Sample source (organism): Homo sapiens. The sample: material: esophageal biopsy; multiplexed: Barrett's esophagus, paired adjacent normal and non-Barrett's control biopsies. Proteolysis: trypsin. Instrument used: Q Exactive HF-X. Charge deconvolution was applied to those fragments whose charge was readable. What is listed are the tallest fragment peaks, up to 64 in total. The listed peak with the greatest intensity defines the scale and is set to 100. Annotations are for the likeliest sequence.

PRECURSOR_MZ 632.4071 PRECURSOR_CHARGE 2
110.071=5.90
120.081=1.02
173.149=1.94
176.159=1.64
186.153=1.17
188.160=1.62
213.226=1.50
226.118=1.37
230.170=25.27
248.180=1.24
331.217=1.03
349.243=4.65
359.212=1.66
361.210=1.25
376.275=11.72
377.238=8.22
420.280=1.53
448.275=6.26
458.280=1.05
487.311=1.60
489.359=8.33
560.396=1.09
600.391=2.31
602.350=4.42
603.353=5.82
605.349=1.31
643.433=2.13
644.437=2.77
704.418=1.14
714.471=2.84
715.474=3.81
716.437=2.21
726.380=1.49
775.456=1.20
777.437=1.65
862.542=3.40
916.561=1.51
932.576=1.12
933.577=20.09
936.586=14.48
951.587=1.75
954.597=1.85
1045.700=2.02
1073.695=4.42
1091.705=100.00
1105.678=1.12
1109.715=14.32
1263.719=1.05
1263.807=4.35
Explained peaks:
y(1): 376.275
y(2): 489.359
y(3): 560.396
b(1): 359.212
b(2): 458.280
b(3): 605.349
b(4): 704.418
b(5): 775.456
a(1): 331.217
parent: 1263.807
Imm-F: 120.081
whole tag: 230.170
Hits:
  [TMT6plex]-EVFVAIK[TMT6plex] | 90%
Mass error: -0.6 ppm | Intensity explained: 20% | Backbone bonds with an ion: 6 of 6 | Species: Homo sapiens | Measured neutral mass: 1262.800 Da | Order not shown by the fragments: none